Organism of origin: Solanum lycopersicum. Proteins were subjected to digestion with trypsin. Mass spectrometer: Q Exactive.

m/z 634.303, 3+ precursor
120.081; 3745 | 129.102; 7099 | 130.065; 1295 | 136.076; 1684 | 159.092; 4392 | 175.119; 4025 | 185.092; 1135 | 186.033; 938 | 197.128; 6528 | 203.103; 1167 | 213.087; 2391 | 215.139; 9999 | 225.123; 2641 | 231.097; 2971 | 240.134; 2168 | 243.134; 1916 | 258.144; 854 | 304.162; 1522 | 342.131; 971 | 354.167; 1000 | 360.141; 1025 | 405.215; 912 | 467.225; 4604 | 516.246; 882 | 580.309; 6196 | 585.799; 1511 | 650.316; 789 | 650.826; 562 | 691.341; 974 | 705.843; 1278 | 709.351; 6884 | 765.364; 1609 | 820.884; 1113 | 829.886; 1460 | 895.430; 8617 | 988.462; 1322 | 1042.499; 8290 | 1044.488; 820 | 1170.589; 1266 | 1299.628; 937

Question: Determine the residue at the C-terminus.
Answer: That is arginine (R).

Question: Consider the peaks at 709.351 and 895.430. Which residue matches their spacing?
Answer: The separation is 186.079, consistent with tryptophan (W) at residue mass 186.079.

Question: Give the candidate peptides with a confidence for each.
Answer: ELETEEKFWELYER, near certain, 99%

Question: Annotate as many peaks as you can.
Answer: 215.139 [a2], 895.430 [y6], 1042.499 [y7], 709.351 [y5], 580.309 [y4], 467.225 [y3], 159.092 [W immonium], 175.119 [y1], 120.081 [F immonium], 231.097 [int ET], 225.123 [b2-H2O], 213.087 [int ET-H2O], 240.134 [int EK-H2O], 243.134 [b2], 136.076 [Y immonium], 765.364 [y11^2+], 304.162 [y2], 585.799 [y8^2+], 829.886 [y12^2+], 988.462 [b8-H2O], 705.843 [y10-H2O^2+], 1170.589 [y8], 203.103 [int ET-CO], 820.884 [y12-H2O^2+], 360.141 [int ETE], 354.167 [b3-H2O], 691.341 [y5-H2O], 342.131 [int ETE-H2O], 1299.628 [y9], 405.215 [int EKF], 258.144 [int EK], 650.316 [y9^2+]

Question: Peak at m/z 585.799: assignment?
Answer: That's y8^2+ at m/z 585.799, in other words the last 8 residues (KFWELYER), charge 2+.